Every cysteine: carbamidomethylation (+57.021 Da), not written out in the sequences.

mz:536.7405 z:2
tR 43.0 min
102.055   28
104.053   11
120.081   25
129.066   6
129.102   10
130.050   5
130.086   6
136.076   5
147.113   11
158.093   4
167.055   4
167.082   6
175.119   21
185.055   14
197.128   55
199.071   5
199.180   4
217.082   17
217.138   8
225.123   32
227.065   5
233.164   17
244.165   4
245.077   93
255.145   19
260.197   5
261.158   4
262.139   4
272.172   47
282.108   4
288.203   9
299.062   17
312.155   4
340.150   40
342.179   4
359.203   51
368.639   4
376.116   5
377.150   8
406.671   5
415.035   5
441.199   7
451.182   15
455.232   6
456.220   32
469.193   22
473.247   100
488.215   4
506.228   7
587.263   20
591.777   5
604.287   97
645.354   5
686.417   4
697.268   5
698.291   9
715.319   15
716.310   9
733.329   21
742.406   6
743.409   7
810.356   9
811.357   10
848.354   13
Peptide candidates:
- [Gln->pyro-Glu]-QLDEMNSPR (near certain)
Mods: cyclisation to pyroglutamate on the N-terminus
Precursor mass error: +0.9 ppm
Explained intensity: 74%
Source protein: Sulfotransferase 1E1 (SULT1E1, P49888)
Position in protein: 94-102
Organism: Homo sapiens
Residues whose order the peaks leave open: Q1-L2
Marked peaks:
102.055   28 imm E
104.053   11 imm M
120.081   25 ?
129.066   6 ?
129.102   10 ?
130.050   5 ?
130.086   6 ?
136.076   5 ?
147.113   11 ?
158.093   4 y1-NH3
167.055   4 ?
167.082   6 ?
175.119   21 y1
185.055   14 ?
197.128   55 a2
199.071   5 ?
199.180   4 ?
217.082   17 internal DE-CO
217.138   8 ?
225.123   32 b2
227.065   5 internal DE-H2O
233.164   17 ?
244.165   4 ?
245.077   93 internal DE
255.145   19 y2-NH3
260.197   5 ?
261.158   4 ?
262.139   4 ?
272.172   47 y2
282.108   4 ?
288.203   9 ?
299.062   17 ?
312.155   4 a3
340.150   40 b3
342.179   4 y3-NH3
359.203   51 y3
368.639   4 ?
376.116   5 internal DEM
377.150   8 ?
406.671   5 ?
415.035   5 ?
441.199   7 a4
451.182   15 b4-H2O
455.232   6 y4-H2O
456.220   32 y4-NH3
469.193   22 b4
473.247   100 y4
488.215   4 ?
506.228   7 ?
587.263   20 y5-NH3
591.777   5 ?
604.287   97 y5
645.354   5 ?
686.417   4 ?
697.268   5 ?
698.291   9 ?
715.319   15 y6-H2O
716.310   9 ?
733.329   21 y6
742.406   6 ?
743.409   7 ?
810.356   9 ?
811.357   10 ?
848.354   13 y7

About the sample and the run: The material is from Homo sapiens. Recorded for this sample: method: Q Exactive, LC-MS/MS. The proteins had been digested by trypsin. MS2 fragmentation method: HCD.